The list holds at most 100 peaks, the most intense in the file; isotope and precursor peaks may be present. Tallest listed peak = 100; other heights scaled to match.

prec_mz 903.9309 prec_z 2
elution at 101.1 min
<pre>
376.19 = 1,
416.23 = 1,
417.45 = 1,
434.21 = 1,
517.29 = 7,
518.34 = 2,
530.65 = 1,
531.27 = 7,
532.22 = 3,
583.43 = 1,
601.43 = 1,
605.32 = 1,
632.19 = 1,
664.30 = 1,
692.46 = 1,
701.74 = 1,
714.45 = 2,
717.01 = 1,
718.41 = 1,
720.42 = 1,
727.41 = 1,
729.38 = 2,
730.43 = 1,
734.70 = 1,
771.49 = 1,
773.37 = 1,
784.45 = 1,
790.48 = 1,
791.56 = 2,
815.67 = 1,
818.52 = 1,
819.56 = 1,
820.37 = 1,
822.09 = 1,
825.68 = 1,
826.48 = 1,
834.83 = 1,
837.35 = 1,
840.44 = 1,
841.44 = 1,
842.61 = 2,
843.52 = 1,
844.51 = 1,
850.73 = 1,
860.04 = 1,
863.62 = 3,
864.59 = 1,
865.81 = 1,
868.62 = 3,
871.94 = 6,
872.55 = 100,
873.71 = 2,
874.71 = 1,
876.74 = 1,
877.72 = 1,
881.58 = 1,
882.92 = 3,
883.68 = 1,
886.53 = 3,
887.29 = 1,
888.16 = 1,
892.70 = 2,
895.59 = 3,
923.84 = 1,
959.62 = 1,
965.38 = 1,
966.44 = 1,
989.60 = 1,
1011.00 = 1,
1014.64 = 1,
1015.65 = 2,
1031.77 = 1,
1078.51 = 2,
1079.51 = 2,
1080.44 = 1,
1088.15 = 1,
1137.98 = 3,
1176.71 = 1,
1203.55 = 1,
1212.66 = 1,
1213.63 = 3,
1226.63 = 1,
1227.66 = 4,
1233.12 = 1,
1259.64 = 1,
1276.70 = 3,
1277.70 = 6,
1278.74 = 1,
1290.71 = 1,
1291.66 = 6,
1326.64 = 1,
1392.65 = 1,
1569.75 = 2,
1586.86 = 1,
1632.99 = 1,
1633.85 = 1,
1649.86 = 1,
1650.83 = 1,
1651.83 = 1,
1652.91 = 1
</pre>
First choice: (+229.16)-GEDTWM(+15.99)LPDVNER, 90%
Modifications: a TMT 6/10/11-plex tag on the N-terminus and oxidation on M6; Chemical formula: C74[13C]4H120N19[15N]O27S; Calculated mass: 1805.8457 Da; Precursor error: +0.9 ppm; Backbone bonds with an ion: 3 of 12; Protein: CWF19-like protein 2 (CWF19L2, Q2TBE0); Position in protein: 54-66; Precursor neutral mass: 1805.847 Da
Peaks accounted for:
517.29 y4
531.27 b3
1276.70 y10
518.34 y4+i
729.38 y6

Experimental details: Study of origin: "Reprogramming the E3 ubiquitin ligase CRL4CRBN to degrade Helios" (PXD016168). The biological source of the sample is Homo sapiens. Cleavage enzyme: trypsin. Peptides were fragmented with CID and the spectra were recorded on Orbitrap Fusion Lumos. Expect fragment mass errors of up to 0.5 m/z.